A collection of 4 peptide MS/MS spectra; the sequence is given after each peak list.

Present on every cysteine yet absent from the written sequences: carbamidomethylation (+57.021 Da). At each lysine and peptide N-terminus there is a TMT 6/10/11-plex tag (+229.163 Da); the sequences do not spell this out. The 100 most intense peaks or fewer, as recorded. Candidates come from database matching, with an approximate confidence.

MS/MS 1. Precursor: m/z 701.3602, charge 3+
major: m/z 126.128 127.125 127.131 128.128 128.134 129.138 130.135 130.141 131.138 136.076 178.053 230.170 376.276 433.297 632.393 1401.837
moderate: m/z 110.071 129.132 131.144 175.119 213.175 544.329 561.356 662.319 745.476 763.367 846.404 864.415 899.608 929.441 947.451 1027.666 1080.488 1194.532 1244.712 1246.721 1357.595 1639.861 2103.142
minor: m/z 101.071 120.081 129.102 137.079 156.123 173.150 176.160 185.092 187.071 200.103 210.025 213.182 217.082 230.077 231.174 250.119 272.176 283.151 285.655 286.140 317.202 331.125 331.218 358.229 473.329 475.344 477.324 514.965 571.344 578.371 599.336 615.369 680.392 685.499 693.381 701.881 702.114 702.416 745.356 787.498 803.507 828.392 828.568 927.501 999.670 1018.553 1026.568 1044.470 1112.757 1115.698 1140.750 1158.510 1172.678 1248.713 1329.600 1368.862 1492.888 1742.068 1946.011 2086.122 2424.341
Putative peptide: TTDDTTTDNYIAQGK
Certainty: 99%
Backbone bonds with an ion: 11 of 14 | Protein match: tRNA (guanine(27)-N(2))-dimethyltransferase (TRMT1L, Q7Z2T5) | Stretches of unproven order: T2-D4, T7-D8
Peak assignments: 376.276 y1; 433.297 y2; 561.356 y3; 632.393 y4; 745.476 y5; 331.218 b1; 662.319 b4; 763.367 b5; 864.415 b6; 1080.488 b8; 1194.532 b9; 1357.595 b10; 544.329 y3-17; 615.369 y4-17; 745.356 b5-18; 846.404 b6-18; 947.451 b7-18; 1329.600 a10; 331.125 TDN internal; 101.071 immonium Q; 136.076 immonium Y; 230.170 cleaved tag; 126.128 tag reporter; 127.125 tag reporter; 127.131 tag reporter; 128.128 tag reporter; 128.134 tag reporter; 129.132 tag reporter; 129.138 tag reporter; 130.135 tag reporter; 130.141 tag reporter; 131.138 tag reporter; 131.144 tag reporter; 137.079 immonium Y 13C; 231.174 cleaved tag 13C

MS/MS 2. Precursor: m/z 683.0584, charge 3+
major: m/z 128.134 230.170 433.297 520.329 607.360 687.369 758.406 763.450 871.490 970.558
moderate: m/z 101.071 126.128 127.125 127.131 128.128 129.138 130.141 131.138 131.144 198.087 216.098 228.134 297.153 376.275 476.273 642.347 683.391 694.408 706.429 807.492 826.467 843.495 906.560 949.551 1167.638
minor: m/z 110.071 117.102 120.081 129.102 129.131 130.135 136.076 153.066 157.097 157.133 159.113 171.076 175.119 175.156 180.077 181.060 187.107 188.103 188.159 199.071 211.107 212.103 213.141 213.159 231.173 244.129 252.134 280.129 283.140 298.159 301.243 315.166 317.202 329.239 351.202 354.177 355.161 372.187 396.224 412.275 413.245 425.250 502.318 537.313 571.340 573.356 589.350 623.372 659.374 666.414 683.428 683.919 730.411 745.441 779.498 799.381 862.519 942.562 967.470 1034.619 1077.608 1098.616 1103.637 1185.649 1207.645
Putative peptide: VM(ox)PNAIVQSVGVSSGK
Certainty: 99%
Backbone bonds with an ion: 14 of 15 | Protein match: Apoptosis-inducing factor 1, mitochondrial (AIFM1, O95831) | Stretches of unproven order: P3-N4
Peak assignments: 376.275 y1; 433.297 y2; 520.329 y3; 607.360 y4; 706.429 y5; 763.450 y6; 862.519 y7; 949.551 y8; 1077.608 y9; 329.239 b1; 476.273 b2; 687.369 b4; 758.406 b5; 871.490 b6; 970.558 b7; 1098.616 b8; 1185.649 b9; 502.318 y3-18; 589.350 y4-18; 745.441 y6-18; 412.275 b2-64; 623.372 b4-64; 694.408 b5-64; 807.492 b6-64; 906.560 b7-64; 1034.619 b8-64; 1167.638 b9-18; 301.243 a1; 659.374 a4; 730.411 a5; 843.495 a6; 942.562 a7; 129.102 VG-28 internal; 157.097 VG internal; 159.113 SV-28 internal; 187.107 SV internal; 188.103 QS-28 internal; 198.087 QS-18 internal; 212.103 PN internal; 213.159 IV internal; 216.098 QS internal; 228.134 VQ internal; 244.129 SVG internal; 283.140 PNA internal; 297.153 VQS-18 internal; 315.166 VQS internal; 372.187 QSVG internal; 396.224 PNAI internal; 101.071 immonium Q; 230.170 cleaved tag; 126.128 tag reporter; 127.125 tag reporter; 127.131 tag reporter; 128.128 tag reporter; 128.134 tag reporter; 129.131 tag reporter; 129.138 tag reporter; 130.135 tag reporter; 130.141 tag reporter; 131.138 tag reporter; 131.144 tag reporter; 231.173 cleaved tag 13C; 298.159 VQS-18 internal 13C

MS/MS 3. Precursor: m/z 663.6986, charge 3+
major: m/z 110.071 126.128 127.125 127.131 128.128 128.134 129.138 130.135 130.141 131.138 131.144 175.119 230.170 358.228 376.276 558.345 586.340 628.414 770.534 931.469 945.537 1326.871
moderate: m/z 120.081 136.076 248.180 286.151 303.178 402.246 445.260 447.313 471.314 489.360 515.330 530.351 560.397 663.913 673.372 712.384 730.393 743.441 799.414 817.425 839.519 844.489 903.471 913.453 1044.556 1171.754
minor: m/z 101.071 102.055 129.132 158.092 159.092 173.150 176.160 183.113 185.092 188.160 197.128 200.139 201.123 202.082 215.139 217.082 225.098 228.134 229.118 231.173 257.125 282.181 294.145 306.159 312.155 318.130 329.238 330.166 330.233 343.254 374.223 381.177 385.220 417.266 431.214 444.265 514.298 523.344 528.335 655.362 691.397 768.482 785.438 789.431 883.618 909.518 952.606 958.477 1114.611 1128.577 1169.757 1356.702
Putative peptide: QIDSGSNLTTDLIVQR
Certainty: 99%
Backbone bonds with an ion: 15 of 15 | Protein match: Ethanolamine-phosphate cytidylyltransferase (PCYT2, Q99447) | Stretches of unproven order: none
Peak assignments: 175.119 y1; 303.178 y2; 402.246 y3; 515.330 y4; 628.414 y5; 743.441 y6; 844.489 y7; 945.537 y8; 358.228 b1; 471.314 b2; 586.340 b3; 673.372 b4; 730.393 b5; 817.425 b6; 931.469 b7; 1044.556 b8; 158.092 y1-17; 286.151 y2-17; 385.220 y3-17; 655.362 b4-18; 712.384 b5-18; 799.414 b6-18; 913.453 b7-18; 1128.577 b9-17; 330.233 a1; 558.345 a3; 789.431 a6; 903.471 a7; 312.155 TDL-18 internal; 318.130 TTD internal; 330.166 TDL internal; 431.214 LTTD internal; 101.071 immonium Q; 230.170 cleaved tag; 126.128 tag reporter; 127.125 tag reporter; 127.131 tag reporter; 128.128 tag reporter; 128.134 tag reporter; 129.132 tag reporter; 129.138 tag reporter; 130.135 tag reporter; 130.141 tag reporter; 131.138 tag reporter; 131.144 tag reporter; 231.173 cleaved tag 13C

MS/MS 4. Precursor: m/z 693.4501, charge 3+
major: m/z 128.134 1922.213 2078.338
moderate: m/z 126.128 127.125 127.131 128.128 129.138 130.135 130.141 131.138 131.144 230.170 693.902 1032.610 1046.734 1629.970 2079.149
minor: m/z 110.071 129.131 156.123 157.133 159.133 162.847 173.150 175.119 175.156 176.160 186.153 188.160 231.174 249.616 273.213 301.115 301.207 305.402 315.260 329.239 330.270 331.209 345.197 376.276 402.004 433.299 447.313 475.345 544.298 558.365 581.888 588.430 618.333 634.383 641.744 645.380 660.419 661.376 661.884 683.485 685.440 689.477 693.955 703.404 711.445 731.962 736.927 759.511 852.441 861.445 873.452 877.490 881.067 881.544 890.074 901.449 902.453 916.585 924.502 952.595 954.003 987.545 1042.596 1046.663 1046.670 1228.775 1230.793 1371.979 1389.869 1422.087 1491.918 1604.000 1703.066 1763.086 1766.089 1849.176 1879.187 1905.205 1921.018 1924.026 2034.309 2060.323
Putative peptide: AKTGTDKTLVK
Certainty: 90%
Backbone bonds with an ion: 7 of 10 | Protein match: Coactosin-like protein (COTL1, Q14019) | Stretches of unproven order: K2-T3, G4-D6
Peak assignments: 376.276 y1; 475.345 y2; 588.430 y3; 689.477 y4; 1046.734 y5; 660.419 y8^2+; 301.207 b1; 759.511 b3; 1032.610 b6; 1389.869 b7; 1604.000 b9; 1703.066 b10; 273.213 a1; 2078.338 prec; 230.170 cleaved tag; 126.128 tag reporter; 127.125 tag reporter; 127.131 tag reporter; 128.128 tag reporter; 128.134 tag reporter; 129.131 tag reporter; 129.138 tag reporter; 130.135 tag reporter; 130.141 tag reporter; 131.138 tag reporter; 131.144 tag reporter; 231.174 cleaved tag 13C

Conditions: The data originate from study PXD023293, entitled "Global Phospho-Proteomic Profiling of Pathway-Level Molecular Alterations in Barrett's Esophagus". The sample derives from Homo sapiens. The peptides result from digestion with trypsin. The peptides were measured on Q Exactive HF-X. Multiply charged fragments may be listed at their singly charged m/z, since the data were charge-deconvoluted.